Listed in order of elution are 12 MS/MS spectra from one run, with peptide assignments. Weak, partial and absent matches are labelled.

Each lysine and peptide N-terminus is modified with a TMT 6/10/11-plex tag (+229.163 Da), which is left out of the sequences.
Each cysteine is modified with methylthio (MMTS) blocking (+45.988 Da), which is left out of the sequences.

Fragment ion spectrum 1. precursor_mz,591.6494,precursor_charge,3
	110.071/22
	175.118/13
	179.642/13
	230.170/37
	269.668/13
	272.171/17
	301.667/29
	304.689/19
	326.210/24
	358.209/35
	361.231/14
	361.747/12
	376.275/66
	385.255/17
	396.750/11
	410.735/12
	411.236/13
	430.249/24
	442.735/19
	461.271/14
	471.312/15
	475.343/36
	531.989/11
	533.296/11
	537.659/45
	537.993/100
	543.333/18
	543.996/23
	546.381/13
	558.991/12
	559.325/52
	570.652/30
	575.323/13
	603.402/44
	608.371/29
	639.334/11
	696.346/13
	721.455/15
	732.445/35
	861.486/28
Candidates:
1. RM(ox)S(ph)LVEEGAVK - almost certain, 99%
Calculated mass: 1771.9309 Da; Residues the ladder does not order: R1-V5
What each peak is:
	110.071/22 [?]
	175.118/13 [?]
	179.642/13 [?]
	230.170/37 [whole tag]
	269.668/13 [?]
	272.171/17 [?]
	301.667/29 [b3-H3PO4^2]
	304.689/19 [?]
	326.210/24 [?]
	358.209/35 [b4-H3PO4^2]
	361.231/14 [?]
	361.747/12 [?]
	376.275/66 [y1]
	385.255/17 [?]
	396.750/11 [?]
	410.735/12 [?]
	411.236/13 [?]
	430.249/24 [?]
	442.735/19 [?]
	461.271/14 [?]
	471.312/15 [?]
	475.343/36 [y2]
	531.989/11 [?]
	533.296/11 [?]
	537.659/45 [?]
	537.993/100 [?]
	543.333/18 [?]
	543.996/23 [?]
	546.381/13 [y3]
	558.991/12 [precursor-H3PO4^3]
	559.325/52 [?]
	570.652/30 [?]
	575.323/13 [?]
	603.402/44 [y4]
	608.371/29 [?]
	639.334/11 [?]
	696.346/13 [?]
	721.455/15 [?]
	732.445/35 [y5]
	861.486/28 [y6]

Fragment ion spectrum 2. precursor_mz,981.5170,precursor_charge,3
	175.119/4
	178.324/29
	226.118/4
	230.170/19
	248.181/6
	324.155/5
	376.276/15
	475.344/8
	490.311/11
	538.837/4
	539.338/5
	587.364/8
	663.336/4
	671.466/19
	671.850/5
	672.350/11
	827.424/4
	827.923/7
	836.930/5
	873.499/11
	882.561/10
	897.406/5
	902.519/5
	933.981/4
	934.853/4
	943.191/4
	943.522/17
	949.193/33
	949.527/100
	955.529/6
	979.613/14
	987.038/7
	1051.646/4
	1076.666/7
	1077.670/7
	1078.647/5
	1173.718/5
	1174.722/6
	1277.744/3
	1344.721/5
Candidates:
1. TGIRTDS(ph)REDEISPPPPNPVVK - more likely than not, 65%
2. TGIRTDSREDEIS(ph)PPPPNPVVK - less likely, 20%
The doubt is over which residue is modified.
What each peak is, taking the likeliest candidate:
	175.119/4 [?]
	178.324/29 [?]
	226.118/4 [?]
	230.170/19 [whole tag]
	248.181/6 [?]
	324.155/5 [?]
	376.276/15 [y1]
	475.344/8 [y2]
	490.311/11 [y7^2]
	538.837/4 [y8^2]
	539.338/5 [?]
	587.364/8 [y9^2]
	663.336/4 [?]
	671.466/19 [y4]
	671.850/5 [b10-H3PO4^2]
	672.350/11 [?]
	827.424/4 [?]
	827.923/7 [?]
	836.930/5 [?]
	873.499/11 [b6]
	882.561/10 [y6]
	897.406/5 [?]
	902.519/5 [?]
	933.981/4 [?]
	934.853/4 [?]
	943.191/4 [?]
	943.522/17 [y15-NH3^2]
	949.193/33 [?]
	949.527/100 [?]
	955.529/6 [?]
	979.613/14 [y7]
	987.038/7 [?]
	1051.646/4 [?]
	1076.666/7 [y8]
	1077.670/7 [y8 M+1]
	1078.647/5 [?]
	1173.718/5 [y9]
	1174.722/6 [y9 M+1]
	1277.744/3 [?]
	1344.721/5 [?]

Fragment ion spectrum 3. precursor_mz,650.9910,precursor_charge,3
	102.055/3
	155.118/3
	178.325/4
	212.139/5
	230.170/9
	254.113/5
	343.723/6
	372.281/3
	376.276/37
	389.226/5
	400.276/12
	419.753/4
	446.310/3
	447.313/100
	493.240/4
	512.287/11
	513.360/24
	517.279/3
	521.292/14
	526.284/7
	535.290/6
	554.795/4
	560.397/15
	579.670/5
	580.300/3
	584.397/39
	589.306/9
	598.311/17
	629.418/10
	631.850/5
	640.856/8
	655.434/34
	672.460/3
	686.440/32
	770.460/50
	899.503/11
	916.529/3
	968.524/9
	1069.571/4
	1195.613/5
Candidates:
1. GILAADES(ph)TGS(ph)IAK - highly likely, 85%
2. GILAADEST(ph)GS(ph)IAK - less likely, 10%
The doubt is over which residue is modified.
Calculated mass: 1949.9518 Da; Residues the ladder does not order: G1-I2, S8-S11
What each peak is, taking the likeliest candidate:
	102.055/3 [E immonium]
	155.118/3 [?]
	178.325/4 [?]
	212.139/5 [?]
	230.170/9 [whole tag]
	254.113/5 [?]
	343.723/6 [y5-H3PO4^2]
	372.281/3 [a2]
	376.276/37 [y1]
	389.226/5 [?]
	400.276/12 [b2]
	419.753/4 [?]
	446.310/3 [?]
	447.313/100 [y2]
	493.240/4 [?]
	512.287/11 [?]
	513.360/24 [b3]
	517.279/3 [?]
	521.292/14 [?]
	526.284/7 [?]
	535.290/6 [?]
	554.795/4 [?]
	560.397/15 [y3]
	579.670/5 [?]
	580.300/3 [?]
	584.397/39 [b4]
	589.306/9 [?]
	598.311/17 [?]
	629.418/10 [y4-H3PO4]
	631.850/5 [?]
	640.856/8 [?]
	655.434/34 [b5]
	672.460/3 [?]
	686.440/32 [y5-H3PO4]
	770.460/50 [b6]
	899.503/11 [b7]
	916.529/3 [?]
	968.524/9 [b8-H3PO4]
	1069.571/4 [b9-H3PO4]
	1195.613/5 [?]

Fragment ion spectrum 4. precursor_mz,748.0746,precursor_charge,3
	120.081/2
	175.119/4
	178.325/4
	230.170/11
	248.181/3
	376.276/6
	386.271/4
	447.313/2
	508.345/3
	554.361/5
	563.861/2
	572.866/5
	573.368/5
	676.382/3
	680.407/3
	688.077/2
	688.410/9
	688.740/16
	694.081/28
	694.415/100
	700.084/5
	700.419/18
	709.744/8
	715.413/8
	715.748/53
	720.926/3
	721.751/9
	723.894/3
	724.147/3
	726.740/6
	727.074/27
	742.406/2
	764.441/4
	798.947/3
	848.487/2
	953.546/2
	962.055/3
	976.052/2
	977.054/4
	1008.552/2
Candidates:
1. RVSS(ph)PM(ox)DEVLASLKR - about even, 40%
2. RVS(ph)SPM(ox)DEVLASLKR - about even, 40%
3. RVSSPM(ox)DEVLAS(ph)LKR - less likely, 5%
The doubt is over which residue is modified.
What each peak is, taking the likeliest candidate:
	120.081/2 [?]
	175.119/4 [y1]
	178.325/4 [?]
	230.170/11 [whole tag]
	248.181/3 [?]
	376.276/6 [?]
	386.271/4 [b1]
	447.313/2 [?]
	508.345/3 [y7^2]
	554.361/5 [b3-H2O]
	563.861/2 [y8-H2O^2]
	572.866/5 [y8^2]
	573.368/5 [y8^2 M+1]
	676.382/3 [?]
	680.407/3 [?]
	688.077/2 [?]
	688.410/9 [?]
	688.740/16 [?]
	694.081/28 [?]
	694.415/100 [?]
	700.084/5 [?]
	700.419/18 [?]
	709.744/8 [?]
	715.413/8 [precursor-H3PO4^3]
	715.748/53 [?]
	720.926/3 [?]
	721.751/9 [?]
	723.894/3 [?]
	724.147/3 [?]
	726.740/6 [precursor-CH4SO^3]
	727.074/27 [?]
	742.406/2 [precursor-NH3^3]
	764.441/4 [?]
	798.947/3 [?]
	848.487/2 [?]
	953.546/2 [?]
	962.055/3 [?]
	976.052/2 [?]
	977.054/4 [?]
	1008.552/2 [?]

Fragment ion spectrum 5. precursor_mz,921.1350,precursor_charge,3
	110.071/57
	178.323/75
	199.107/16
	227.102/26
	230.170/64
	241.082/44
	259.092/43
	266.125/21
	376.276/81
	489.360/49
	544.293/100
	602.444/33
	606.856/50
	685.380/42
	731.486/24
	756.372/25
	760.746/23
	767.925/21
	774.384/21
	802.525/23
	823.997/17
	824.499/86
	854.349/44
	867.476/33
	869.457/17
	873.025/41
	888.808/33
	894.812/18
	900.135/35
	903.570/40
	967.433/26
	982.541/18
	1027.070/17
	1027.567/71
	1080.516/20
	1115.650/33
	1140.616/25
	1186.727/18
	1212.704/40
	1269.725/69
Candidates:
1. GSTS(ph)PDLLM(ox)HQGPPDTAEIIK - more likely than not, 75%
2. GST(ph)SPDLLM(ox)HQGPPDTAEIIK - less likely, 15%
3. GS(ph)TSPDLLM(ox)HQGPPDTAEIIK - less likely, 10%
The doubt is over which residue is modified.
What each peak is, taking the likeliest candidate:
	110.071/57 [H immonium]
	178.323/75 [?]
	199.107/16 [?]
	227.102/26 [?]
	230.170/64 [whole tag]
	241.082/44 [?]
	259.092/43 [?]
	266.125/21 [internal-HQ]
	376.276/81 [y1]
	489.360/49 [y2]
	544.293/100 [b4-H3PO4]
	602.444/33 [y3]
	606.856/50 [y9^2]
	685.380/42 [?]
	731.486/24 [y4]
	756.372/25 [b6-H3PO4]
	760.746/23 [?]
	767.925/21 [y12^2]
	774.384/21 [?]
	802.525/23 [y5]
	823.997/17 [?]
	824.499/86 [?]
	854.349/44 [b6]
	867.476/33 [?]
	869.457/17 [b7-H3PO4]
	873.025/41 [?]
	888.808/33 [?]
	894.812/18 [?]
	900.135/35 [?]
	903.570/40 [y6]
	967.433/26 [b7]
	982.541/18 [b8-H3PO4]
	1027.070/17 [?]
	1027.567/71 [?]
	1080.516/20 [b8]
	1115.650/33 [y8]
	1140.616/25 [?]
	1186.727/18 [?]
	1212.704/40 [y9]
	1269.725/69 [y10]

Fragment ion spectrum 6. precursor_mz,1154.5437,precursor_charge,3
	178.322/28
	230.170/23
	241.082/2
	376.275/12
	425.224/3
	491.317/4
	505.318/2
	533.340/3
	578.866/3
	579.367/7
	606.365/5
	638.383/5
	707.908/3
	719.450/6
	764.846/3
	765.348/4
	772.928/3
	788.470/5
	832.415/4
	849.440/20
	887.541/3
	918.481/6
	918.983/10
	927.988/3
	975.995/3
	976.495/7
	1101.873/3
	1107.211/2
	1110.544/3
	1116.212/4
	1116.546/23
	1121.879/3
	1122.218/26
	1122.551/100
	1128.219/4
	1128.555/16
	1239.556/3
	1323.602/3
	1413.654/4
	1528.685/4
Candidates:
1. FRGSGDTSNFDDYEEEEIRVS(ph)ITEK - almost certain, 99%
Calculated mass: 3460.6077 Da; Residues the ladder does not order: F1-R2, G3-D6, T7-D11, Y13-S21
What each peak is:
	178.322/28 [?]
	230.170/23 [whole tag]
	241.082/2 [?]
	376.275/12 [y1]
	425.224/3 [b6^2]
	491.317/4 [?]
	505.318/2 [y2]
	533.340/3 [b2]
	578.866/3 [y8-H3PO4^2]
	579.367/7 [?]
	606.365/5 [y3]
	638.383/5 [?]
	707.908/3 [y10-H3PO4^2]
	719.450/6 [y4]
	764.846/3 [b12^2]
	765.348/4 [b12^2 M+1]
	772.928/3 [?]
	788.470/5 [y5-H3PO4]
	832.415/4 [b6-NH3]
	849.440/20 [b6]
	887.541/3 [y6-H3PO4]
	918.481/6 [y13-H3PO4^2]
	918.983/10 [y13-H3PO4^2 M+1]
	927.988/3 [?]
	975.995/3 [y14-H3PO4^2]
	976.495/7 [?]
	1101.873/3 [?]
	1107.211/2 [?]
	1110.544/3 [?]
	1116.212/4 [?]
	1116.546/23 [?]
	1121.879/3 [precursor-H3PO4^3]
	1122.218/26 [?]
	1122.551/100 [?]
	1128.219/4 [?]
	1128.555/16 [?]
	1239.556/3 [?]
	1323.602/3 [?]
	1413.654/4 [b11]
	1528.685/4 [b12]

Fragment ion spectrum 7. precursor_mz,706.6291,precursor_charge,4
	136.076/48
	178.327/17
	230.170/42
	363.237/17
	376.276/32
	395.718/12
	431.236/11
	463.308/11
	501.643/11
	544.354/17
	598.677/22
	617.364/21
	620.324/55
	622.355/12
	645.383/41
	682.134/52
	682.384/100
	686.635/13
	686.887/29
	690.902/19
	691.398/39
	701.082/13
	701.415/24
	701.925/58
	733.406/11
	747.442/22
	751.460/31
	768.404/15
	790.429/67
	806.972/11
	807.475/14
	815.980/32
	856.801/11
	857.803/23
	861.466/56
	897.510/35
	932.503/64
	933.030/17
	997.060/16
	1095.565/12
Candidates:
1. FQDLGAAYEVLSDS(ph)EKRK - highly likely, 95%
Calculated mass: 2822.4824 Da; Residues the ladder does not order: F1-D3, E9-R17
What each peak is:
	136.076/48 [Y immonium]
	178.327/17 [?]
	230.170/42 [whole tag]
	363.237/17 [?]
	376.276/32 [y1]
	395.718/12 [?]
	431.236/11 [?]
	463.308/11 [?]
	501.643/11 [?]
	544.354/17 [y5-H3PO4^2]
	598.677/22 [?]
	617.364/21 [?]
	620.324/55 [b3]
	622.355/12 [?]
	645.383/41 [y7-H3PO4^2]
	682.134/52 [precursor-H3PO4^4]
	682.384/100 [precursor-H3PO4^4 M+1]
	686.635/13 [?]
	686.887/29 [?]
	690.902/19 [?]
	691.398/39 [?]
	701.082/13 [?]
	701.415/24 [?]
	701.925/58 [y8-H3PO4^2]
	733.406/11 [b4]
	747.442/22 [?]
	751.460/31 [y9-H3PO4^2]
	768.404/15 [?]
	790.429/67 [b5]
	806.972/11 [?]
	807.475/14 [?]
	815.980/32 [y10-H3PO4^2]
	856.801/11 [?]
	857.803/23 [?]
	861.466/56 [b6]
	897.510/35 [y11-H3PO4^2]
	932.503/64 [b7]
	933.030/17 [y12-H3PO4^2]
	997.060/16 [y14-H3PO4^2]
	1095.565/12 [b8]

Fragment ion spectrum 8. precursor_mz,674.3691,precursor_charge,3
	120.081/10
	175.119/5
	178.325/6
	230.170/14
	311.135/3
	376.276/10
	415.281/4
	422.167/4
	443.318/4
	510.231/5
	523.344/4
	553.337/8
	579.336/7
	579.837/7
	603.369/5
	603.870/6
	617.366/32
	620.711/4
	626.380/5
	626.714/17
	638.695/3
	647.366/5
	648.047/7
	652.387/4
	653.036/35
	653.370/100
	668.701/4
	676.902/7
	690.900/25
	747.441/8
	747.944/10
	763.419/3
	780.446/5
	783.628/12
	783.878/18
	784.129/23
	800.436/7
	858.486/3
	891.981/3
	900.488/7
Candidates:
1. TVTAM(ox)DVVY(ph)ALKR - about even, 60%
What each peak is:
	120.081/10 [?]
	175.119/5 [y1]
	178.325/6 [?]
	230.170/14 [whole tag]
	311.135/3 [?]
	376.276/10 [?]
	415.281/4 [?]
	422.167/4 [?]
	443.318/4 [?]
	510.231/5 [?]
	523.344/4 [?]
	553.337/8 [?]
	579.336/7 [y7^2]
	579.837/7 [y7^2 M+1]
	603.369/5 [?]
	603.870/6 [?]
	617.366/32 [?]
	620.711/4 [?]
	626.380/5 [?]
	626.714/17 [?]
	638.695/3 [?]
	647.366/5 [?]
	648.047/7 [?]
	652.387/4 [?]
	653.036/35 [precursor-CH4SO^3]
	653.370/100 [?]
	668.701/4 [precursor-NH3^3]
	676.902/7 [?]
	690.900/25 [?]
	747.441/8 [?]
	747.944/10 [?]
	763.419/3 [?]
	780.446/5 [?]
	783.628/12 [?]
	783.878/18 [?]
	784.129/23 [?]
	800.436/7 [b6-CH4SO]
	858.486/3 [?]
	891.981/3 [?]
	900.488/7 [?]

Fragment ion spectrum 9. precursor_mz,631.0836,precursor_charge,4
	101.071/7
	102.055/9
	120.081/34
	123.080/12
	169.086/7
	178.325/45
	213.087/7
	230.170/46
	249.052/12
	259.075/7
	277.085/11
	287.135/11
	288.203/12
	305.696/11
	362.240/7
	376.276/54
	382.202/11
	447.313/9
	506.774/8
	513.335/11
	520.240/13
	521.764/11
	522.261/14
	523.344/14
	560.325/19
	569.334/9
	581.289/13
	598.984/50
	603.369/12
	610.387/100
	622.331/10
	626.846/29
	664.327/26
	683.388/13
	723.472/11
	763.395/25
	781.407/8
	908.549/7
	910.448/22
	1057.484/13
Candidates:
1. S(ph)IATVEM(ox)VIDGATGQLPHK - almost certain, 99%
Calculated mass: 2520.3065 Da; Residues the ladder does not order: S1-A3, T4-V5, G11-T13, G14-Q15
What each peak is:
	101.071/7 [Q immonium]
	102.055/9 [E immonium]
	120.081/34 [?]
	123.080/12 [?]
	169.086/7 [?]
	178.325/45 [?]
	213.087/7 [?]
	230.170/46 [whole tag]
	249.052/12 [?]
	259.075/7 [internal-EM(ox)-H2O]
	277.085/11 [internal-EM(ox)]
	287.135/11 [internal-TGQ]
	288.203/12 [?]
	305.696/11 [y3^2]
	362.240/7 [y4^2]
	376.276/54 [y1]
	382.202/11 [?]
	447.313/9 [?]
	506.774/8 [?]
	513.335/11 [y2]
	520.240/13 [?]
	521.764/11 [?]
	522.261/14 [?]
	523.344/14 [?]
	560.325/19 [y9-H2O^2]
	569.334/9 [y9^2]
	581.289/13 [b3]
	598.984/50 [?]
	603.369/12 [?]
	610.387/100 [y3]
	622.331/10 [?]
	626.846/29 [y10^2]
	664.327/26 [b4-H2O]
	683.388/13 [y11^2]
	723.472/11 [y4]
	763.395/25 [b5-H2O]
	781.407/8 [b5]
	908.549/7 [y6]
	910.448/22 [b6]
	1057.484/13 [b7]

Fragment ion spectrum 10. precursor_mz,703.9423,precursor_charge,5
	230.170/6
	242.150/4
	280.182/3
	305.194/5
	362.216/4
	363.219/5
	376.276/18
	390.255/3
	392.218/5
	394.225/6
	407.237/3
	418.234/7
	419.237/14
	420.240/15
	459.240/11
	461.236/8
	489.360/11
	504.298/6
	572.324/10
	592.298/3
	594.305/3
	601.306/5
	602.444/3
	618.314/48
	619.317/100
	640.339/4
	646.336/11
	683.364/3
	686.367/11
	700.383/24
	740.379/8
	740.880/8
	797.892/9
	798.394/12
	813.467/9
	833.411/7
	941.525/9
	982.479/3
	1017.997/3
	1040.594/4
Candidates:
1. NDLQLQVQS(ph)EADSLADAEERCDQLIK - about even, 50%
2. NDLQLQVQSEADS(ph)LADAEERCDQLIK - about even, 45%
The doubt is over which residue is modified.
What each peak is, taking the likeliest candidate:
	230.170/6 [whole tag]
	242.150/4 [?]
	280.182/3 [?]
	305.194/5 [?]
	362.216/4 [?]
	363.219/5 [?]
	376.276/18 [y1]
	390.255/3 [?]
	392.218/5 [?]
	394.225/6 [?]
	407.237/3 [?]
	418.234/7 [?]
	419.237/14 [?]
	420.240/15 [?]
	459.240/11 [b2]
	461.236/8 [?]
	489.360/11 [y2]
	504.298/6 [?]
	572.324/10 [b3]
	592.298/3 [?]
	594.305/3 [?]
	601.306/5 [?]
	602.444/3 [y3]
	618.314/48 [?]
	619.317/100 [?]
	640.339/4 [y8^2]
	646.336/11 [?]
	683.364/3 [?]
	686.367/11 [?]
	700.383/24 [b4]
	740.379/8 [y10^2]
	740.880/8 [y10^2 M+1]
	797.892/9 [y11^2]
	798.394/12 [y11^2 M+1]
	813.467/9 [b5]
	833.411/7 [y12^2]
	941.525/9 [b6]
	982.479/3 [?]
	1017.997/3 [y16-NH3^2]
	1040.594/4 [b7]

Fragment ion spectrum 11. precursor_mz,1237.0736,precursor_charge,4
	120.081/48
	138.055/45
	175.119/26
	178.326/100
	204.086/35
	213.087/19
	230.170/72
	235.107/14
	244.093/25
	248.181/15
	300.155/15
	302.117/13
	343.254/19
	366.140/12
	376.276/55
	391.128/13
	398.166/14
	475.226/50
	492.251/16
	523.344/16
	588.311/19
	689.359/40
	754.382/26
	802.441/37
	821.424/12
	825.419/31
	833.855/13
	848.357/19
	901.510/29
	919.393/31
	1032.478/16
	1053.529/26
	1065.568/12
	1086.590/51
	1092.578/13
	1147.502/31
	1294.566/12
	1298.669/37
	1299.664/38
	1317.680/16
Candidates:
1. LCYVALDFEQEM(ox)ATAAS(ph)SSSLEKS(ph)YELPDGQVITIGNER - less likely, 10%
2. LCYVALDFEQEM(ox)ATAASS(ph)SSLEKS(ph)YELPDGQVITIGNER - less likely, 10%
3. LCYVALDFEQEM(ox)ATAASSS(ph)SLEKS(ph)YELPDGQVITIGNER - less likely, 10%
4. LCYVALDFEQEM(ox)ATAASSSS(ph)LEKS(ph)YELPDGQVITIGNER - less likely, 10%
The doubt is over which residue is modified.
What each peak is, taking the likeliest candidate:
	120.081/48 [F immonium]
	138.055/45 [?]
	175.119/26 [y1]
	178.326/100 [?]
	204.086/35 [?]
	213.087/19 [internal-PD]
	230.170/72 [whole tag]
	235.107/14 [?]
	244.093/25 [internal-NE]
	248.181/15 [?]
	300.155/15 [internal-ALD]
	302.117/13 [?]
	343.254/19 [b1]
	366.140/12 [?]
	376.276/55 [?]
	391.128/13 [?]
	398.166/14 [internal-PDGQ]
	475.226/50 [y4]
	492.251/16 [b2]
	523.344/16 [?]
	588.311/19 [y5]
	689.359/40 [y6]
	754.382/26 [b4]
	802.441/37 [y7]
	821.424/12 [?]
	825.419/31 [b5]
	833.855/13 [?]
	848.357/19 [?]
	901.510/29 [y8]
	919.393/31 [?]
	1032.478/16 [?]
	1053.529/26 [b7]
	1065.568/12 [y17-H3PO4^2]
	1086.590/51 [y10]
	1092.578/13 [?]
	1147.502/31 [?]
	1294.566/12 [?]
	1298.669/37 [y12]
	1299.664/38 [y12 M+1]
	1317.680/16 [?]

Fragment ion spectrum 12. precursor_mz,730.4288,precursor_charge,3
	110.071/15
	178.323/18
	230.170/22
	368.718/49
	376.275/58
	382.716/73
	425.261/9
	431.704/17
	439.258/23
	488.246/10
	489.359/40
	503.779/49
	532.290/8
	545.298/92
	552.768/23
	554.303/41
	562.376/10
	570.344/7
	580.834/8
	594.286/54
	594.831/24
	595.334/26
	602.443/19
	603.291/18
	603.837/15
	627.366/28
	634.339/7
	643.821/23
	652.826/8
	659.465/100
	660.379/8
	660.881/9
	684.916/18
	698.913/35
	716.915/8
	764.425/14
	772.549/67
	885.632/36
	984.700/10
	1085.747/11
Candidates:
1. S(ph)ALSGHLETVILGLLK - about even, 55%
2. SALS(ph)GHLETVILGLLK - about even, 45%
The doubt is over which residue is modified.
What each peak is, taking the likeliest candidate:
	110.071/15 [H immonium]
	178.323/18 [?]
	230.170/22 [whole tag]
	368.718/49 [?]
	376.275/58 [y1]
	382.716/73 [b6-H3PO4^2]
	425.261/9 [?]
	431.704/17 [b6^2]
	439.258/23 [b7-H3PO4^2]
	488.246/10 [b7^2]
	489.359/40 [y2]
	503.779/49 [b8-H3PO4^2]
	532.290/8 [?]
	545.298/92 [?]
	552.768/23 [b8^2]
	554.303/41 [b9-H3PO4^2]
	562.376/10 [?]
	570.344/7 [b4-H3PO4]
	580.834/8 [?]
	594.286/54 [b9-H2O^2]
	594.831/24 [?]
	595.334/26 [?]
	602.443/19 [y3]
	603.291/18 [b9^2]
	603.837/15 [b10-H3PO4^2]
	627.366/28 [b5-H3PO4]
	634.339/7 [?]
	643.821/23 [b10-H2O^2]
	652.826/8 [b10^2]
	659.465/100 [y4]
	660.379/8 [b11-H3PO4^2]
	660.881/9 [b11-H3PO4^2 M+1]
	684.916/18 [?]
	698.913/35 [?]
	716.915/8 [b12-H3PO4^2]
	764.425/14 [b6-H3PO4]
	772.549/67 [y5]
	885.632/36 [y6]
	984.700/10 [y7]
	1085.747/11 [y8]

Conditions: The sample originates from Mus musculus. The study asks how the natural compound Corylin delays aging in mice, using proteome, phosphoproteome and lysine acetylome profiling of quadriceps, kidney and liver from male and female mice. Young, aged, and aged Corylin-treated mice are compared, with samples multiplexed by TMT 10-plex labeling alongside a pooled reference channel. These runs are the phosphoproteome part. Recorded for this sample: strain: C57BL/6J; material: quadriceps muscle; extract: TiO2 phosphopeptide enrichment (acetyl-lysine flow-through); sex: male; mixed groups: young, aged, aged + Corylin, pooled reference. Digestion: trypsin. Tandem mass spectra were obtained on Orbitrap Fusion Lumos.